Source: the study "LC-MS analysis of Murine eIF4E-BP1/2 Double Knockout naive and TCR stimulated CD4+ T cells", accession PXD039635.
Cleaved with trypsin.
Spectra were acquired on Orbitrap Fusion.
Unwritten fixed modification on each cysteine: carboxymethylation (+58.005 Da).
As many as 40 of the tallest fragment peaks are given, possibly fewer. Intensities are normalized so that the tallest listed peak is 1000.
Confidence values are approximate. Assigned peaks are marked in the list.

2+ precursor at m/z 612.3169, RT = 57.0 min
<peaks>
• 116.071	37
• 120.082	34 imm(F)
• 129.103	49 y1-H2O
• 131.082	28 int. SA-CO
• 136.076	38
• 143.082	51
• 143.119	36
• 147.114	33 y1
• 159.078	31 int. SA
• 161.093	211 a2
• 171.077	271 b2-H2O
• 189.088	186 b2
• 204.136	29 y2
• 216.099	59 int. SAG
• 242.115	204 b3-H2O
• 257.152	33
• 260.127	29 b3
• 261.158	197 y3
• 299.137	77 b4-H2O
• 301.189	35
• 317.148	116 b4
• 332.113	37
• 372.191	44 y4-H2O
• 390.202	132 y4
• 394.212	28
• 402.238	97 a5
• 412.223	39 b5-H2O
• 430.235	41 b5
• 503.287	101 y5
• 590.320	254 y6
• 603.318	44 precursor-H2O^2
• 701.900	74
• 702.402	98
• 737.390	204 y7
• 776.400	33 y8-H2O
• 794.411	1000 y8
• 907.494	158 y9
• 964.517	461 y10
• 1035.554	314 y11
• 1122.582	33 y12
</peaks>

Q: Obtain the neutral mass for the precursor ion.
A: Applying (m/z − 1.00728) × 2 yields 1222.619 Da.

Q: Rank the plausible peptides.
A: TSAGLGFSLEGGK (99%)

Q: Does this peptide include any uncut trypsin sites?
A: The peptide contains none.

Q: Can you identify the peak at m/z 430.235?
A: m/z 430.235 is identified as b5, representing the first 5 residues (TSAGL), charge 1+.

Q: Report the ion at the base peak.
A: m/z 794.411 represents y8, namely the last 8 residues (GFSLEGGK), charge 1+.

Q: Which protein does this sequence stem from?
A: Pro-interleukin-16 (Il16, O54824), residues 1232 to 1244.